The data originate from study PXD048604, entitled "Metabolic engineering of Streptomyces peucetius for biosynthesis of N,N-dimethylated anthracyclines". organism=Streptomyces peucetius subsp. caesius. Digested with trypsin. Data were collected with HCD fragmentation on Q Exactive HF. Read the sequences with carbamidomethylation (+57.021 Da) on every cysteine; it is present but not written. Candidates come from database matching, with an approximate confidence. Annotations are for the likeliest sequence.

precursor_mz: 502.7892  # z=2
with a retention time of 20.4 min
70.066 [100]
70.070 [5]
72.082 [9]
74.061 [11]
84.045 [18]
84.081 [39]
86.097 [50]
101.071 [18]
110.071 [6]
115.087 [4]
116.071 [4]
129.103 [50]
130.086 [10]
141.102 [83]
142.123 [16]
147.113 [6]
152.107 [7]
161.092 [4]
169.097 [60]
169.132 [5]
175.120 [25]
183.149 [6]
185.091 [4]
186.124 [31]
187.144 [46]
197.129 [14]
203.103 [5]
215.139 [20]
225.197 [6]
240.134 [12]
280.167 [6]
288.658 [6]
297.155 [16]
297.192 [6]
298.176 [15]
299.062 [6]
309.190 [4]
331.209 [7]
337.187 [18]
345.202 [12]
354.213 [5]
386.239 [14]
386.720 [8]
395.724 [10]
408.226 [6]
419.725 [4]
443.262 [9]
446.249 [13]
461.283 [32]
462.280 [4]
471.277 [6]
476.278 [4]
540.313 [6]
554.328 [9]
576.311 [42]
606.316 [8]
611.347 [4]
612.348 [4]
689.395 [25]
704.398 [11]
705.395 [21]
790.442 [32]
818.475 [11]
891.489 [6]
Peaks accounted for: 175.120 is y1; 461.283 is y4; 576.311 is y5; 288.658 is y5++; 689.395 is y6; 345.202 is y6++; 790.442 is y7; 395.724 is y7++; 891.489 is y8; 446.249 is y8++; 215.139 is b2; 386.720 is y7-H2O++; 197.129 is b2-H2O; 298.176 is b3-H2O; 187.144 is a2; 74.061 is imm. T; 84.081 is imm. K-NH3; 86.097 is imm. L/I
Leading candidate: LTTLDGTKR, probability 90%
Chemical formula: C42H77N13O15
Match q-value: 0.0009
Source protein: Phenylalanine--tRNA ligase beta subunit (pheT, A0ABY6I5A8)
Taxon: Streptomyces peucetius
Observed mass: 1003.564 Da
Order not fixed by the main ion series: G6-K8